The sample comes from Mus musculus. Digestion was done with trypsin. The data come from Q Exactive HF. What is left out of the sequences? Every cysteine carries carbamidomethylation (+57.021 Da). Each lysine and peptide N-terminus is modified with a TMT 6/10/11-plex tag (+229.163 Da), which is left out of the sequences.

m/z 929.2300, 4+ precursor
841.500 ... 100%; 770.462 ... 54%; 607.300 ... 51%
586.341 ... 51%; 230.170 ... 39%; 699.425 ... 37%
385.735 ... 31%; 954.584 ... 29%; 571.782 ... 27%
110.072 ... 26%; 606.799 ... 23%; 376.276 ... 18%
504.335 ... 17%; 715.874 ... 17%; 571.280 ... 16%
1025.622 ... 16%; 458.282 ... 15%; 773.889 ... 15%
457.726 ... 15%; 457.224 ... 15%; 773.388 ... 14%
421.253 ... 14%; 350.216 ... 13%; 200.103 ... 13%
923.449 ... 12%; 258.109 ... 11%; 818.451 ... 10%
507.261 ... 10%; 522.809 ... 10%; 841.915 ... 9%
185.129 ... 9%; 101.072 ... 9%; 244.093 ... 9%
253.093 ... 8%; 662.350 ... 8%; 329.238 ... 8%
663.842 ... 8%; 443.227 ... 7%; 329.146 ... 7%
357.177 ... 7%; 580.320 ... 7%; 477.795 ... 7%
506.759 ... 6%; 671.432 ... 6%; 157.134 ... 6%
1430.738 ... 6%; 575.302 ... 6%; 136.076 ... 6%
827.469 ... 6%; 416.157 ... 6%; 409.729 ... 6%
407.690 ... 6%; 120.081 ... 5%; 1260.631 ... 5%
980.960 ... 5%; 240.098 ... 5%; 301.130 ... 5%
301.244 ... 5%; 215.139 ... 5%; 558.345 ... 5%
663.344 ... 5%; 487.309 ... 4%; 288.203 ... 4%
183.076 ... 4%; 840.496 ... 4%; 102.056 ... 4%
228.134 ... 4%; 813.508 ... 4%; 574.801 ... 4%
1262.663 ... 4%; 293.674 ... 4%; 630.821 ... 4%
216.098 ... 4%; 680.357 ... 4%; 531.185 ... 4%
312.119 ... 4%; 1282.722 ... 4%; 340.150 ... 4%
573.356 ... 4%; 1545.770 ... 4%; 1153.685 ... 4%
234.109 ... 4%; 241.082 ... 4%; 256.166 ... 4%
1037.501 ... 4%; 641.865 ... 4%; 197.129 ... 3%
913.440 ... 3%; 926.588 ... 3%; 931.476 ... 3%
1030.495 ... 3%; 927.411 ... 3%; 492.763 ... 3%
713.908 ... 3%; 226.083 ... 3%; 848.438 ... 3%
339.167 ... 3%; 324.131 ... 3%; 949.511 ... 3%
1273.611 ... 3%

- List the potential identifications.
  VEQIAAIAQELNELDYHDAVNVNDRCQK
Conf.: 99%
Alternatives: n/a

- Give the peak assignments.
  376.276: y1, 504.335: y2, 574.801: y7^2+, 329.238: b1, 458.282: b2, 586.341: b3, 699.425: b4, 770.462: b5, 841.500: b6, 954.584: b7, 1025.622: b8, 1153.685: b9, 1282.722: b10, 487.309: y2-17, 301.244: a1, 558.345: a3, 671.432: a4, 813.508: a6, 926.588: a7, 256.166: internal IAA, 324.131: internal HDA, 329.146: internal AQE, 339.167: internal ELN-18, 357.177: internal ELN, 416.157: internal DYH, 531.185: internal DYHD, 101.072: imm(Q), 102.056: imm(E), 110.072: imm(H), 136.076: imm(Y), 230.170: cleaved tag

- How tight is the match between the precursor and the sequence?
  Taking 929.2294 as the calculated m/z, the error equals +0.7 ppm.

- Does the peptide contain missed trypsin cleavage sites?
  Count: 1. Location: after R25.